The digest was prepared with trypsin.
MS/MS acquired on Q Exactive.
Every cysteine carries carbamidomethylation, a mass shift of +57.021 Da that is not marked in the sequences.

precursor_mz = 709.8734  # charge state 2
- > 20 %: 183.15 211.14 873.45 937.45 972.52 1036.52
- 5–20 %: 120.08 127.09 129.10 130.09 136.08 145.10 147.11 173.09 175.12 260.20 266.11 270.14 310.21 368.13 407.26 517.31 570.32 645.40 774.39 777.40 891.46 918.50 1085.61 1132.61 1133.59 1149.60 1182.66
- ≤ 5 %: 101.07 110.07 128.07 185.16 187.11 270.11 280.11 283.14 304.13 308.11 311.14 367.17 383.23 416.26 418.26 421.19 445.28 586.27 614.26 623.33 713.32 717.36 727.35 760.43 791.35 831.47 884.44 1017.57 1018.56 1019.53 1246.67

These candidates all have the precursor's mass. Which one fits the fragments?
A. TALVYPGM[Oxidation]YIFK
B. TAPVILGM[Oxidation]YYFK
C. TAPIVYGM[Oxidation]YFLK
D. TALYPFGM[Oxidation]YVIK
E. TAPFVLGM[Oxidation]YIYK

C; TAPIVYGM[Oxidation]YFLK. b and y ions that find a matching peak: 7 for A, 6 for B, 11 for C, 5 for D and 5 for E.

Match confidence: 0.99
Annotated peaks:
1036.52,y8
972.52,y8-64
937.45,y7
873.45,y7-64
129.10,y1-18
310.21,PIV internal
145.10,a2
136.08,imm Y
120.08,imm F
774.39,y6
147.11,y1
270.14,b3
173.09,b2
130.09,y1-17
260.20,y2
407.26,y3
570.32,y4
368.13,YGM[Oxidation] internal
1149.60,y9
1182.66,y10-64
717.36,y5